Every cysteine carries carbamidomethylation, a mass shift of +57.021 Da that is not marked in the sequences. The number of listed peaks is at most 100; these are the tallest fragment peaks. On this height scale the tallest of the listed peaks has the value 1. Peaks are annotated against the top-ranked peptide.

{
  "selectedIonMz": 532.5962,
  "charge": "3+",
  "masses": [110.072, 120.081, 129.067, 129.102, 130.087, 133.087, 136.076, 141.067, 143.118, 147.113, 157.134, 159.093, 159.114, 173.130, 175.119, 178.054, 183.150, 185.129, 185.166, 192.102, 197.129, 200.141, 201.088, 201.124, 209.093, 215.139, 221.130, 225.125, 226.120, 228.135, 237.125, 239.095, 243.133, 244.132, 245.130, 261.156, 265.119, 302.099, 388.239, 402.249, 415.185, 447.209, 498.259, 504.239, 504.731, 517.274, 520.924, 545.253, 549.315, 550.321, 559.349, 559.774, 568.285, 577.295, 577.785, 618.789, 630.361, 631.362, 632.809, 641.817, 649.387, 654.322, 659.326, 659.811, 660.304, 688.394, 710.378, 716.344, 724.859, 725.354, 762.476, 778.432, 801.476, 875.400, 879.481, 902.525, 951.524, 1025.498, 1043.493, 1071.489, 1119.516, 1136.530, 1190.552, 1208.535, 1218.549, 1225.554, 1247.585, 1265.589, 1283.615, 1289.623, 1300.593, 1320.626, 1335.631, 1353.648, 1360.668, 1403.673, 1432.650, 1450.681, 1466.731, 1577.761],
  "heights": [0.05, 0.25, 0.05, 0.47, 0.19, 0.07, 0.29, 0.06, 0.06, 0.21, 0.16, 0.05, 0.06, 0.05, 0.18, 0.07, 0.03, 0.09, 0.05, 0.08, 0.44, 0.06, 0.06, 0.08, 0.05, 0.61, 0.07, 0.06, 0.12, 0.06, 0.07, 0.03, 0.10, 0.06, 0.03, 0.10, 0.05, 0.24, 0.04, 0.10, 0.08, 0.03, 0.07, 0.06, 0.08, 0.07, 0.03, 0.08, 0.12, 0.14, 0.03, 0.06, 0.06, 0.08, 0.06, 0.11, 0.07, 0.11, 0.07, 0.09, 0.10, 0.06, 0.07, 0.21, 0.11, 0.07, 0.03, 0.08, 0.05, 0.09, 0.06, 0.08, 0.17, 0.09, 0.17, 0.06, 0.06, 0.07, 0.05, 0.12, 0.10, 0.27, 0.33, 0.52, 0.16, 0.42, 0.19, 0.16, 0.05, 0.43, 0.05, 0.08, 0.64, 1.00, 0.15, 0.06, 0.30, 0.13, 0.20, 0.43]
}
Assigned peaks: no ion series assigned
Top hit: no peptide assigned
Precursor neutral mass: 1594.767 Da

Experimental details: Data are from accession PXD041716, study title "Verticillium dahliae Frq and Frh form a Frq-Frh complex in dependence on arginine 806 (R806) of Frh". The sample comes from Verticillium dahliae JR2. The sample: strain: JR2; material: mycelium; medium: simulated xylem medium; time: 2 days; extract: GFP pull-down eluate. Digestion protease: trypsin. Instrument for these spectra: Q Exactive HF. Processing: isotope clusters collapsed and converted to charge 1; other peaks left as measured.